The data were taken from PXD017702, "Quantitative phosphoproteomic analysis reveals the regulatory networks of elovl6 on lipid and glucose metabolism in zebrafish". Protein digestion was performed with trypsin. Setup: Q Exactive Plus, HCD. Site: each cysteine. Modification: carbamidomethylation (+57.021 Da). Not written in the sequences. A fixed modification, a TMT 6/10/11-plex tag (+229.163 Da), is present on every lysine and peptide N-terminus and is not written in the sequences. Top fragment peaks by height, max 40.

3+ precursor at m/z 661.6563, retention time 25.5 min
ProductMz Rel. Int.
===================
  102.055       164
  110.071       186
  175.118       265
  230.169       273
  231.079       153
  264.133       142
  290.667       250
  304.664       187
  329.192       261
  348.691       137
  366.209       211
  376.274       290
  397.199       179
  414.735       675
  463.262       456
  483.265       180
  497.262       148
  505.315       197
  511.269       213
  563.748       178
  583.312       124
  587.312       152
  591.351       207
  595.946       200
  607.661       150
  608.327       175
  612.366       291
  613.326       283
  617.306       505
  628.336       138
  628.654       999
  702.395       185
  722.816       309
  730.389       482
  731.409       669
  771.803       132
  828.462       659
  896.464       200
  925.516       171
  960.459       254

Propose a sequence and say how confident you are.
ADSNLM(+15.99)T(+79.97)PPPEEK
Confidence: confident
Other possibilities: none

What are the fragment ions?
* 102.055 = imm E
* 230.169 = cleaved tag
* 366.209 = y4^2
* 376.274 = y1
* 414.735 = y5^2
* 463.262 = y6^2
* 505.315 = y2
* 617.306 = b4
* 702.395 = a5
* 730.389 = b5
* 731.409 = y4
* 828.462 = y5
* 925.516 = y6
* 960.459 = b7-H3PO4